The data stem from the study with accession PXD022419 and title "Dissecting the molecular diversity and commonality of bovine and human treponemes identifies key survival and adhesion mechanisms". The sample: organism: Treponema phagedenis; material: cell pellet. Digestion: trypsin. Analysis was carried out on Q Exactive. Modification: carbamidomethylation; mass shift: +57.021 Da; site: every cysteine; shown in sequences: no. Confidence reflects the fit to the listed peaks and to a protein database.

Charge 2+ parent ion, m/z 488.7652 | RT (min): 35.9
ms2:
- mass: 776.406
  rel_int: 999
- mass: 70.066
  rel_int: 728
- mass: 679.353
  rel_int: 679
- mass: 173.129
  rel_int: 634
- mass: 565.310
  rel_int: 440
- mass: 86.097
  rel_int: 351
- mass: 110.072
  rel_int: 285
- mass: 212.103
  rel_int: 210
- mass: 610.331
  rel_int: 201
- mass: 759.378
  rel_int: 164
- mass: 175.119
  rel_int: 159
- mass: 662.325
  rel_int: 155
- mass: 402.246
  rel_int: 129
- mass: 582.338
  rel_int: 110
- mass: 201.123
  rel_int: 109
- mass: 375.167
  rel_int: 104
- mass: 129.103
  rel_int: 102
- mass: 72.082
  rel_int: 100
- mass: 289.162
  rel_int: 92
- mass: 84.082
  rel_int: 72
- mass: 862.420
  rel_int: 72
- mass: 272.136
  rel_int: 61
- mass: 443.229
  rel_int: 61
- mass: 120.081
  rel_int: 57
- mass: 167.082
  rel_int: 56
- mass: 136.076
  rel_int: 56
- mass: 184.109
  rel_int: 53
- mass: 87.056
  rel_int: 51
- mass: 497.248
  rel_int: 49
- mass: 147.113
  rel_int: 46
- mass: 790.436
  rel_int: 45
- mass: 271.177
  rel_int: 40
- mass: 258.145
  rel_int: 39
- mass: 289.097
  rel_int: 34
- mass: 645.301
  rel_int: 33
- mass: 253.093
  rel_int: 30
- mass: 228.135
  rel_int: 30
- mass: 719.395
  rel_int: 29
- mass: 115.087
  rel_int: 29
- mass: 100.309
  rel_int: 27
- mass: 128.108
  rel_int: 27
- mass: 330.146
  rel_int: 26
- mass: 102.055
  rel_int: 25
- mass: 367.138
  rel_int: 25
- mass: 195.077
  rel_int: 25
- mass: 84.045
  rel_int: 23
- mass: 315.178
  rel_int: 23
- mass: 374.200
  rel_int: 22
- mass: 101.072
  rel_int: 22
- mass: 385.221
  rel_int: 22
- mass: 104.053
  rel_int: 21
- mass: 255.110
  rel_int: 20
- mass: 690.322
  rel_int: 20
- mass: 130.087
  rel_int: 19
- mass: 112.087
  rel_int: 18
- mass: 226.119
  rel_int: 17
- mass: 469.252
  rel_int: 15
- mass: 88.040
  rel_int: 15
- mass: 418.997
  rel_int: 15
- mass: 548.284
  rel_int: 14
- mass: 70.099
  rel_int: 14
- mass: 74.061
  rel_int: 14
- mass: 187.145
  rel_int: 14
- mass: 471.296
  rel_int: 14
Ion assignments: 175.119 (y(1)+), 289.162 (y(2)+), 402.246 (y(3)+), 565.310 (y(4)+), 679.353 (y(5)+), 776.406 (y(6)+), 201.123 (b(2)+), 272.136 (y(2)-NH3+), 385.221 (y(3)-NH3+), 548.284 (y(4)-NH3+), 662.325 (y(5)-NH3+), 759.378 (y(6)-NH3+), 173.129 (a(2)+), 184.109 (internal PN-CO), 212.103 (internal PN), 228.135 (internal IN), 375.167 (internal PNY), 70.066 (imm. P), 86.097 (imm. L/I), 87.056 (imm. N), 112.087 (imm. R-NH3), 136.076 (imm. Y)
Top candidate: SIPNYINR
Estimated probability: 0.99
Not ruled out: -
Error: +2.1 ppm
Neutral mass: 975.516 Da